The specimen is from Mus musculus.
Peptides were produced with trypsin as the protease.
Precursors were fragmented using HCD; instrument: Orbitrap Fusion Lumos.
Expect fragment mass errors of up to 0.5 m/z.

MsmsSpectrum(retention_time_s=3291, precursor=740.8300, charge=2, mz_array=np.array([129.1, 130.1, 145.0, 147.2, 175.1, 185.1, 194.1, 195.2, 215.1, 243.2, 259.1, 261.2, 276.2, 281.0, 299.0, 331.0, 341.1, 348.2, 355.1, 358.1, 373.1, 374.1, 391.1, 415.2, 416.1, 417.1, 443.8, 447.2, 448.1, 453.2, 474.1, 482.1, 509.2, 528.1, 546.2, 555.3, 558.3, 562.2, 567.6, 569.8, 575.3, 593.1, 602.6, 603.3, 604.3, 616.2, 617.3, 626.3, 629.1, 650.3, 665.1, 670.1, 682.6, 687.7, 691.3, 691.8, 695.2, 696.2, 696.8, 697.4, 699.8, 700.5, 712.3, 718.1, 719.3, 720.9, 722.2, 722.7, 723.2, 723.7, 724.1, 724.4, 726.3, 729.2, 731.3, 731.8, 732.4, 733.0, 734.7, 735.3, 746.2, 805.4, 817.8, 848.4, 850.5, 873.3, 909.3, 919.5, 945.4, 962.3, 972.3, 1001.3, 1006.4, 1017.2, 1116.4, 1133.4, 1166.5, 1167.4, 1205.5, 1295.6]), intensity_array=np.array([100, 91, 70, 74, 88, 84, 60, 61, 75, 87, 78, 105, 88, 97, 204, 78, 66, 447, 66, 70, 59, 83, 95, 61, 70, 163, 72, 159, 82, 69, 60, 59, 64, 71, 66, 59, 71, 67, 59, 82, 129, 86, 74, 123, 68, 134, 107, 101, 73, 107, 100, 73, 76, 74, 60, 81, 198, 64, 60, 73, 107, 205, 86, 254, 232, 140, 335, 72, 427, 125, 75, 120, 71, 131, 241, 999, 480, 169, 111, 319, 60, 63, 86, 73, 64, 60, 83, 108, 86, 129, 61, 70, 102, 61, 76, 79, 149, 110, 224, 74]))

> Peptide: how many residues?
The peptide is 12 residues long.

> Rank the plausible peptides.
QM[Oxidation]DQNLC[Carbamidomethyl]QVSNK, 99%

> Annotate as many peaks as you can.
- y1+, 147.2
- y2+, 261.2
- y3+, 348.2
- y4+, 447.2
- y5+, 575.3
- y6+, 735.3
- y7+, 848.4
- y8+, 962.3
- y10+, 1205.5
- y10++, 603.3
- b2+, 276.2
- b3+, 391.1
- b6+, 746.2
- b9+, 1133.4
- y1-H2O+, 129.1
- y2-H2O+, 243.2
- y3-NH3+, 331.0
- y5-NH3+, 558.3
- y8-NH3+, 945.4
- b2-NH3+, 259.1
- b3-H2O+, 373.1
- b3-NH3+, 374.1
- b5-NH3+, 616.2
- b6-NH3+, 729.2
- b9-NH3+, 1116.4
- precursor-H2O++, 731.8

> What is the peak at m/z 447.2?
For m/z 447.2, the assignment is y4+: the last 4 residues (VSNK), charge 1+.

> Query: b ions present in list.
b2, b3, b6 and b9.